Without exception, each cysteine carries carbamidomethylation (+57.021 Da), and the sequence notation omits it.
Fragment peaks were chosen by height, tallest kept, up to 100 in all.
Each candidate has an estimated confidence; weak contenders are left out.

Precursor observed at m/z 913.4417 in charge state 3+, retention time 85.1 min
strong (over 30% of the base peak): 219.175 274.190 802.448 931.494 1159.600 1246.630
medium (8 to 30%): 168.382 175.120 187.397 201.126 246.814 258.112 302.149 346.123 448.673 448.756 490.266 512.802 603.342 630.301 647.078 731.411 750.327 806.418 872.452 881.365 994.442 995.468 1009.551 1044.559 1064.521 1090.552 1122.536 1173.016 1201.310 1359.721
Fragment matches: y1 (175.120), y2 (274.190), y4 (490.266), y5 (603.342), y6 (731.411), y7 (802.448), y8 (931.494), y9 (1044.559), y10 (1159.600), y11 (1246.630), y12 (1359.721), b6 (750.327), b7 (881.365), b8 (994.442), internal IS (201.126), internal QE (258.112)
Top hit: YCGQLQMIQEQISN[+0.9840]LEAQITDVR
Chance of being right: 99%
Modified residues: deamidation on N14
Calculated mass: 2737.3051 Da
Backbone bonds with an ion: 14 of 22
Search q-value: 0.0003
From protein: Keratin, type I cytoskeletal 9 (KRT9, P35527)
Taxon: Homo sapiens
Neutral mass: 2737.303 Da

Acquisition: The material is from Homo sapiens. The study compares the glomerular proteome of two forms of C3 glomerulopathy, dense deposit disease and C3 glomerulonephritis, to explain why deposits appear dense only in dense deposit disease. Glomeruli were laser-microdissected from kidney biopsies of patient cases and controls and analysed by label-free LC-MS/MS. Conditions of this sample: material: laser-microdissected glomeruli (FFPE kidney biopsy); clinical group: dense deposit disease. The proteins had been digested by trypsin.